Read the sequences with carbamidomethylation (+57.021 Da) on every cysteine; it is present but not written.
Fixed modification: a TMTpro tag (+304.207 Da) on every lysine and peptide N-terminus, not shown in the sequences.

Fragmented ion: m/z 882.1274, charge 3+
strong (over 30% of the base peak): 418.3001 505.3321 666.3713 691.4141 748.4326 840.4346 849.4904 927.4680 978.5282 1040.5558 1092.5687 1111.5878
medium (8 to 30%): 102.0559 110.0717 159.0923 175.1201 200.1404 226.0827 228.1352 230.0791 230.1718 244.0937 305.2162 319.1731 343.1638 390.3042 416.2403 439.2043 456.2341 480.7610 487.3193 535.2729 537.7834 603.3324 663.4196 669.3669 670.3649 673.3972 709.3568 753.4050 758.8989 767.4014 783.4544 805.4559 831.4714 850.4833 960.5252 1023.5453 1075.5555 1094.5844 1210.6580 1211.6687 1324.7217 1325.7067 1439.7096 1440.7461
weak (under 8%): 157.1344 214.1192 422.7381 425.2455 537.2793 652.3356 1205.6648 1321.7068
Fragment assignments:
* 102.0559 = E immonium
* 110.0717 = H immonium
* 159.0923 = W immonium
* 175.1201 = y1
* 200.1404 = NL-CO internal
* 214.1192 = NV internal
* 226.0827 = EN-H2O internal
* 228.1352 = NL internal
* 230.0791 = DN internal
* 244.0937 = EN internal
* 305.2162 = intact tag
* 319.1731 = y3
* 343.1638 = NLD internal
* 390.3042 = a1
* 418.3001 = b1
* 439.2043 = y4-NH3
* 456.2341 = y4
* 487.3193 = b2-H2O
* 505.3321 = b2
* 663.4196 = a3
* 666.3713 = y6
* 673.3972 = b3-H2O
* 691.4141 = b3
* 748.4326 = b4
* 753.4050 = y7
* 831.4714 = b5-H2O
* 840.4346 = y8
* 849.4904 = b5
* 927.4680 = y9
* 960.5252 = b6-H2O
* 978.5282 = b6
* 1040.5558 = y10
* 1075.5555 = b7-NH3
* 1092.5687 = b7
* 1111.5878 = y11
* 1205.6648 = b8
* 1210.6580 = y12
Sequences that fit:
1. LSWGTENLDNVALSSSPIHSGR 99%
Mods: only the fixed ones
Elemental formula: C108[13C]7H183N31[15N]2O38
Monoisotopic mass: 2643.3577 Da
Precursor error: +1.0 ppm
From protein: Ankyrin 2, brain (Ank2, A0A1D5RLB2)

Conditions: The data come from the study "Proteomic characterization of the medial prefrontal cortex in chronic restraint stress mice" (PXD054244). Sample origin: Mus musculus. Conditions of this sample: material: medial prefrontal cortex. Enzyme used for proteolysis: trypsin. Spectra from Orbitrap Fusion Lumos.